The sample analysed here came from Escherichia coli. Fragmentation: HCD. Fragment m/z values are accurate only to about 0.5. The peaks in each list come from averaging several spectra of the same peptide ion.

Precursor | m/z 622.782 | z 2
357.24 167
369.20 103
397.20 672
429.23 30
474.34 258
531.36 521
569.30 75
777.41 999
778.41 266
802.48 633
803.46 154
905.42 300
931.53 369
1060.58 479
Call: Q[Gln->pyro-Glu]VEGAMN[Deamidated]GIGER
Assignment confidence: 90%
Also possible: none
Mods: cyclisation to pyroglutamate on Q1 and deamidation on N7 | Chemical formula: C50H81N15O20S | Calculated monoisotopic mass: 1243.5503 Da | Bonds covered: 5 of 11 | Protein: 2-isopropylmalate synthase (leuA, P09151) | Position in protein: 224-235 | Species: Escherichia coli | Order taken from the database: Q1-E3, M6-N7, I9-R12
Fragment annotation: [(474.34, "y4"), (531.36, "y5 +G"), (777.41, "y7 +MN[Deamidated]"), (905.42, "y9 +GA"), (397.20, "b4"), (369.20, "a4"), (778.41, "y7 iso1")]